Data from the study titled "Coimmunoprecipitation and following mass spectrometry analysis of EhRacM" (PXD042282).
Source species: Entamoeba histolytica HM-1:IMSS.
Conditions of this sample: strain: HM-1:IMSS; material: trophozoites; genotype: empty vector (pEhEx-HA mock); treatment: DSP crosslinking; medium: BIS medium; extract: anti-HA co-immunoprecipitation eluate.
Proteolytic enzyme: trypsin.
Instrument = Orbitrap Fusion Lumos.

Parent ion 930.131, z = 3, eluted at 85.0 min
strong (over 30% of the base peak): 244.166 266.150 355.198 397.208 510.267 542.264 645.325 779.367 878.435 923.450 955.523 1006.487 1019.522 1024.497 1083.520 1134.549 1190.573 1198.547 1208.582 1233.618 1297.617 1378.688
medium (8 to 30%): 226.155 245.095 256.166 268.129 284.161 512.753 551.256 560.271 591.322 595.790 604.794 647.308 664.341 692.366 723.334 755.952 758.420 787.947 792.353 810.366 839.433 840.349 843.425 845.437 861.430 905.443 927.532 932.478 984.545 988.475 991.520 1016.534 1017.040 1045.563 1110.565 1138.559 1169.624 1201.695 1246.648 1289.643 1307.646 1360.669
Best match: YPLADYSLTPSVAIVDPM[+15.9949]FTM[+15.9949]SLPK
Certainty: favoured
Other possibilities: PYLADYSLTPSVAIVDPM[+15.9949]FTM[+15.9949]SLPK (outside chance)
Matched peaks (top candidate):
m/z 244.17: y2 +PK
m/z 591.32: y5 +M[+15.9949]SL
m/z 692.37: y6 +T
m/z 839.43: y7 +F
m/z 1083.52: y9 +PM[+15.9949]
m/z 542.26: y9++
m/z 1198.55: y10 +D
m/z 1297.62: y11 +V
m/z 843.43: y23+++
m/z 560.27: b5
m/z 723.33: b6 +Y
m/z 810.37: b7 +S
m/z 923.45: b8 +L
m/z 1024.50: b9 +T
m/z 1208.58: b11 +PS
m/z 1307.65: b12 +V
m/z 1378.69: b13 +A
m/z 226.16: y2-H2O
m/z 1019.52: y9-CH4SO
m/z 510.27: y9-CH4SO++
m/z 1134.55: y10-CH4SO
m/z 1233.62: y11-CH4SO
m/z 792.35: b7-H2O
m/z 905.44: b8-H2O
m/z 1006.49: b9-H2O
m/z 1190.57: b11-H2O
m/z 1289.64: b12-H2O
m/z 1360.67: b13-H2O
m/z 245.10: internal-PM[+15.9949]
m/z 266.15: internal-PSV-H2O
m/z 284.16: internal-PSV
m/z 355.20: internal-PSVA
m/z 397.21: internal-PLAD